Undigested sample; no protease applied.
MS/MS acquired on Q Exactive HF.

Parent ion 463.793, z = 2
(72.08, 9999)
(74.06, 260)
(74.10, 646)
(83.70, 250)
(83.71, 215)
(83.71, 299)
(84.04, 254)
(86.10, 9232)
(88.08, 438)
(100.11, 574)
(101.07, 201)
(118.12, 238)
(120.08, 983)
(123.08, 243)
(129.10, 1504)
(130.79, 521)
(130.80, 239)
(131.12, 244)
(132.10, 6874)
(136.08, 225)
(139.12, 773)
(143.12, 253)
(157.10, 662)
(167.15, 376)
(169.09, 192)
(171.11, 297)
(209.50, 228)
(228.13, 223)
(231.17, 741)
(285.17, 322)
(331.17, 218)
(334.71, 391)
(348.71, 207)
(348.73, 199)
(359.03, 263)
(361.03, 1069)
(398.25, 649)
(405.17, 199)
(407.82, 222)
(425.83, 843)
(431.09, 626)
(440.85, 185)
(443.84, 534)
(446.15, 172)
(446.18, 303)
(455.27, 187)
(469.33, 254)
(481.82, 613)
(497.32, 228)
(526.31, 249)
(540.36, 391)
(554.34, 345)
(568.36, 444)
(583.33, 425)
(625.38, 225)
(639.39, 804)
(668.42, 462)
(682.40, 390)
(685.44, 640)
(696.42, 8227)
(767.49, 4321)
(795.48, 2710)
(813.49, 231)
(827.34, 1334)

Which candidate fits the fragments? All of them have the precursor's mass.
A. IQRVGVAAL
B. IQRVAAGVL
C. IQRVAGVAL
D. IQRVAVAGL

B, that is, IQRVAAGVL. Matching b and y ions: 7 for A, 11 for B, 8 for C and 7 for D.

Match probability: 98%
Peak labels: 132.10 (y1) | 231.17 (y2) | 685.44 (y7) | 813.49 (y8) | 398.25 (b3) | 497.32 (b4) | 568.36 (b5) | 639.39 (b6) | 696.42 (b7) | 348.71 (b7²⁺) | 795.48 (b8) | 469.33 (a4) | 540.36 (a5) | 668.42 (a7) | 767.49 (a8) | 129.10 (int(GV-CO)) | 143.12 (int(VA-CO)) | 157.10 (int(GV)) | 171.11 (int(VA)) | 228.13 (int(AGV)) | 285.17 (int(QR)) | 455.27 (int(QRVA)) | 72.08 (imm V) | 84.04 (imm Q-NH3) | 86.10 (imm L/I) | 101.07 (imm Q)